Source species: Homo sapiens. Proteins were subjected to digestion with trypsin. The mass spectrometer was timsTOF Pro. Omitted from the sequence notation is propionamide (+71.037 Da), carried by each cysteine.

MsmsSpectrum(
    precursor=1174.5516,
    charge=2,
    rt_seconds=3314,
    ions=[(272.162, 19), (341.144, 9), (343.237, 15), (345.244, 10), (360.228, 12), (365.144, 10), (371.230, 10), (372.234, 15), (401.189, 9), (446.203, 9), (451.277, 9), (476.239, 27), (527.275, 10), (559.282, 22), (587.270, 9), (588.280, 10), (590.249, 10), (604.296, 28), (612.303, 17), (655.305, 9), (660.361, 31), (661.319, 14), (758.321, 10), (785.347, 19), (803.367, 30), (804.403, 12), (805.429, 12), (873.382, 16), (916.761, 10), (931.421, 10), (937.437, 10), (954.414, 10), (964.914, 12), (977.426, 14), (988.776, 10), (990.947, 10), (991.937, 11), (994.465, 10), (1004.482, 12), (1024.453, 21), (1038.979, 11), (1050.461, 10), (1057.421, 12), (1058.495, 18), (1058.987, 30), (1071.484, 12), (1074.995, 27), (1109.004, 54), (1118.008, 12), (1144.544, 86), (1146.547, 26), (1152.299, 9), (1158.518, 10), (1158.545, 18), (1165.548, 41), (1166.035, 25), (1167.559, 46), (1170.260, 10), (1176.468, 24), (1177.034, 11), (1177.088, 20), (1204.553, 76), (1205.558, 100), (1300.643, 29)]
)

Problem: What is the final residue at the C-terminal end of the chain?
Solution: The residue is leucine or isoleucine (L/I).

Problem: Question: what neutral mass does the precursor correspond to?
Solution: That works out to 2347.089 Da: (m/z − 1.00728) × 2.

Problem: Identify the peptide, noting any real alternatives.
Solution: SLAVCEESSARPGGESLQDQTL
Estimated confidence: very high

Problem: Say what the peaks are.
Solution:
| m/z | ion |
|---|---|
| 272.162 | b(3) |
| 341.144 | internal PGGE |
| 343.237 | a(4) |
| 371.230 | b(4) |
| 476.239 | y(4) |
| 527.275 | b(5)-H2O |
| 587.270 | y(5)-NH3 |
| 604.296 | y(5) |
| 785.347 | b(7)-H2O |
| 803.367 | b(7) |
| 804.403 | y(7) |
| 977.426 | b(9) |
| 994.465 | b(19) 2+ |
| 1038.979 | y(19) 2+ |
| 1058.495 | b(20) 2+ |
| 1109.004 | b(21) 2+ |
| 1144.544 | y(11) |
| 1165.548 | parent-H2O 2+ |
| 1166.035 | parent-NH3 2+ |
| 1204.553 | b(11) |
| 1205.558 | b(11) isotope |
| 1300.643 | y(12) |

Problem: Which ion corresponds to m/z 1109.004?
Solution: m/z 1109.004 is due to b(21) 2+, that is, the first 21 residues (SLAVCEESSARPGGESLQDQT), charge 2+.

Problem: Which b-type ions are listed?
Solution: b3, b4, b7, b9, b11, b19, b20 and b21.

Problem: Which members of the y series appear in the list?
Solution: y4, y5, y7, y11, y12 and y19.